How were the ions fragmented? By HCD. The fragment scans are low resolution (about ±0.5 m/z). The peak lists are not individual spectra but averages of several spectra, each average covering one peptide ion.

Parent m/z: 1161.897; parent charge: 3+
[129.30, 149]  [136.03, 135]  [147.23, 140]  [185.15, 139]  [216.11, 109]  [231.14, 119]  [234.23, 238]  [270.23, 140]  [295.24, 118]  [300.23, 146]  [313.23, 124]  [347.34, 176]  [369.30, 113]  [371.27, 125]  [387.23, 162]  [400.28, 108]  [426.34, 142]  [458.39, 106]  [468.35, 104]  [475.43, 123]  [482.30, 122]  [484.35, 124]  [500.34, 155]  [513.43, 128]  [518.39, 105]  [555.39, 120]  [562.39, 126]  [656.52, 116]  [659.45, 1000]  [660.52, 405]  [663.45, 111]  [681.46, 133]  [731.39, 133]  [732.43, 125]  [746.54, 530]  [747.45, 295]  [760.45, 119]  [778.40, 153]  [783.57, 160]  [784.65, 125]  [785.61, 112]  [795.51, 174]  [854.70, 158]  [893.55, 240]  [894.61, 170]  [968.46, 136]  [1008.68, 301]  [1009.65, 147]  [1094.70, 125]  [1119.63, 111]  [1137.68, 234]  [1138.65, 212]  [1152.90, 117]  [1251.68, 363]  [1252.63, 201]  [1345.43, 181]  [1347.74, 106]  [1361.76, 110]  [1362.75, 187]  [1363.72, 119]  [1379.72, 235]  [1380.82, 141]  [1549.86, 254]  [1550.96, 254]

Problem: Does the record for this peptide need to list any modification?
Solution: No, there is none to report.

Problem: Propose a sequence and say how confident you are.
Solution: TESSLYNPTTSPSLVASAQGLQNEDFSPSQLSK, probability 0.99

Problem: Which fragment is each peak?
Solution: 136.03 imm(Y), 147.23 y1, 231.14 b2, 234.23 y2, 300.23 b3-18, 347.34 y3, 387.23 b4-18, 458.39 y4-17, 475.43 y4, 500.34 b5-18, 518.39 b5, 562.39 y5, 659.45 y6, 660.52 y6 M+1, 663.45 b6-18, 681.46 b6, 746.54 y7, 747.45 y7 M+1, 778.40 b7-17, 795.51 b7, 893.55 y8, 894.61 y8 M+1, 1008.68 y9, 1009.65 y9 M+1, 1094.70 b10 or y21-18^2, 1119.63 y10-18, 1137.68 y10, 1138.65 y10 M+1, 1251.68 y11, 1252.63 y11 M+1, 1345.43 y26^2, 1347.74 b13-18, 1361.76 y12-18, 1362.75 y12-17, 1363.72 y12-17 M+1, 1379.72 y12, 1380.82 y12 M+1, 1549.86 y14, 1550.96 y14 M+1

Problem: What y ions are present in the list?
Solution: y1, y2, y3, y4, y5, y6, y7, y8, y9, y10, y11, y12, y14 and y26.

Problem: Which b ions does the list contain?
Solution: b2, b5, b6 and b7.

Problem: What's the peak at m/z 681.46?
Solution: m/z 681.46: b6, the first 6 residues (TESSLY), charge 1+.

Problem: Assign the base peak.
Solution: The peak at m/z 659.45 is assigned to y6, which represents the last 6 residues (PSQLSK), charge 1+.